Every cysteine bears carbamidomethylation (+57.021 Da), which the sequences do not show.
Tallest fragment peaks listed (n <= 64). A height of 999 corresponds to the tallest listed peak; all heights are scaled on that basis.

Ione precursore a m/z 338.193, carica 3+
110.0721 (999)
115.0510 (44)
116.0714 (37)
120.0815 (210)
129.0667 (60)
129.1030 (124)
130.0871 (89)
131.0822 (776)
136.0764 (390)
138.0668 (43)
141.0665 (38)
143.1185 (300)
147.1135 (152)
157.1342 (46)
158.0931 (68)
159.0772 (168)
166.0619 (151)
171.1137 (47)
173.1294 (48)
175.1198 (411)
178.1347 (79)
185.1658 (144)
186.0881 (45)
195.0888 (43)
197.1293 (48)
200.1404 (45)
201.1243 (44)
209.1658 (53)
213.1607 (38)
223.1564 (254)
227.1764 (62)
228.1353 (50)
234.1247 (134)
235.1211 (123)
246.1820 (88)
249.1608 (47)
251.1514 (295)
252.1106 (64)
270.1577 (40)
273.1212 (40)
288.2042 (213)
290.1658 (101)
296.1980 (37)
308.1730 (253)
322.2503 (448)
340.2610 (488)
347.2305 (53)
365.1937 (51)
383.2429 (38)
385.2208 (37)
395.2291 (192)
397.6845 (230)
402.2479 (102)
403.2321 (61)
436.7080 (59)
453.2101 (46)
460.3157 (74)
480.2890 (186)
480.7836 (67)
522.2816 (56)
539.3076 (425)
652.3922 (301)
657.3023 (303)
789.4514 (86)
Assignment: LSANFPHVK
Reliability: 99%
Elemental formula: C47H73N13O12
Calculated mass: 1011.5502 Da
Bond coverage: 4 of 8
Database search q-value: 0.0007
Taxon: Candida albicans
Precursor neutral mass: 1011.557 Da
Residues whose order the peaks leave open: L1-S2, A3-P6
Fragment matches:
imm(H) 110.0721
imm(F) 120.0815
y1-H2O 129.1030
y1-NH3 130.0871
y1 147.1135
a2 173.1294
b2 201.1243
y2 246.1820
y3 383.2429
Another precursor seems to contribute: SAGGIGLHIHNIR (4+), giving b2 159.0772, y1 175.1198, b4 273.1212, y2 288.2042, y3 402.2479, y4 539.3076, y5 652.3922, y6 789.4514

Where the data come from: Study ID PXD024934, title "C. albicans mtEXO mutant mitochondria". The sample analysed here came from Candida albicans. Experimental condition: material: isolated mitochondria; extract: FASP trypsin digest. Digestion protease: trypsin. The mass spectrometer used was LTQ Orbitrap Elite, with HCD as the fragmentation method.